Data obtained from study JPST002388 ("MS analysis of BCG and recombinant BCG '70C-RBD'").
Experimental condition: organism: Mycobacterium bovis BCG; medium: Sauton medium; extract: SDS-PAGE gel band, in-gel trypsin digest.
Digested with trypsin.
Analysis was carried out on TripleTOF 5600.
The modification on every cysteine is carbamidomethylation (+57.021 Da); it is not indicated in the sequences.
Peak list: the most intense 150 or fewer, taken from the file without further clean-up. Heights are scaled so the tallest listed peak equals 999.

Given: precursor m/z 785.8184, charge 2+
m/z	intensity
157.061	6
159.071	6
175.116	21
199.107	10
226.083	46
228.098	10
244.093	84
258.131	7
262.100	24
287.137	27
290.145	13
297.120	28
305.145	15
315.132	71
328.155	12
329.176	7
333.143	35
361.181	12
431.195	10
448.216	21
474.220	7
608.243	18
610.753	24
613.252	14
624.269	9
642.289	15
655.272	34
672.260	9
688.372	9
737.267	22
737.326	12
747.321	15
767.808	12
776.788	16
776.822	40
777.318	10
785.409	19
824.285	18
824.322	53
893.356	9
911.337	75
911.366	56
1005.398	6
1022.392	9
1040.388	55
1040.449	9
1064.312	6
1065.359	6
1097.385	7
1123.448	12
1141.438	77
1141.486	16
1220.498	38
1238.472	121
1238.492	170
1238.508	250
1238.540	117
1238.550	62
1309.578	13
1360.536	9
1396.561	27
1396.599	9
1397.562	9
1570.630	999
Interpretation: SSSAPTESSECSADR
Posterior probability: 99%
Molecular formula: C58H95N19O30S | Mass error: +0.6 ppm | Share of listed intensity explained: 68% | Backbone bonds with an ion: 12 of 14 | Measured neutral mass: 1569.622 Da
Annotation:
mz,ion
157.061,b2-H2O
175.116,y1
244.093,b3-H2O
262.100,b3
290.145,y2
305.145,a4
315.132,b4-H2O
328.155,int PTE
333.143,b4
361.181,y3
431.195,y4-NH3
448.216,y4
608.243,y5
610.753,y11-H2O++
642.289,b7-H2O
655.272,y12++
737.267,y6
747.321,b8
776.822,precursor-H2O++
777.318,precursor-H2O++ M+1
824.322,y7
893.356,y8-H2O
911.366,y8
1022.392,y9-H2O
1040.388,y9
1123.448,b11
1141.438,y10
1220.498,y11-H2O
1238.492,y11
1309.578,y12
1396.561,b14
1397.562,b14 M+1
1570.630,precursor